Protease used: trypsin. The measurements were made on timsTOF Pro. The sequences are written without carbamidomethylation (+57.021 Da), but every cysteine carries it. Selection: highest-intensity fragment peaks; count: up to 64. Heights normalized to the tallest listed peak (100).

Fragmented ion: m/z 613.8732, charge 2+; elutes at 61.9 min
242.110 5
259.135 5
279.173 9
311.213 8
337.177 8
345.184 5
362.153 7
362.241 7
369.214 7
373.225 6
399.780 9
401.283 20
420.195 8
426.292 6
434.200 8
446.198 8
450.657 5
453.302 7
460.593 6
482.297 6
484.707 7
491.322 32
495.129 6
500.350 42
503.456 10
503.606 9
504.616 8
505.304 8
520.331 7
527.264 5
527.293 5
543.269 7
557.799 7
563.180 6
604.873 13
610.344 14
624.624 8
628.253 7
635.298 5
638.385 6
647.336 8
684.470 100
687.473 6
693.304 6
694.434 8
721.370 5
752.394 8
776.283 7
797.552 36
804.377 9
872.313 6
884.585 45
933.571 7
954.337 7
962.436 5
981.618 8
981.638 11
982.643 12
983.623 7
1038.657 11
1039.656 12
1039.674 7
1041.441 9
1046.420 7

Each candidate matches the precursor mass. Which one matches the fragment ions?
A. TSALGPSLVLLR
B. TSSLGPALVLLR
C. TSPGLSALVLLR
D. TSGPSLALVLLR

(D)
Series b and y, matched ions: 3 for A, 5 for B, 6 for C and 9 for D.

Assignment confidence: confident
Peaks accounted for: 401.283 y3, 500.350 y4, 684.470 y6, 797.552 y7, 884.585 y8, 981.638 y9, 491.322 y9(2+), 1038.657 y10, 543.269 b6, 242.110 int(SGP), 982.643 y9 isotope, 1039.656 y10 isotope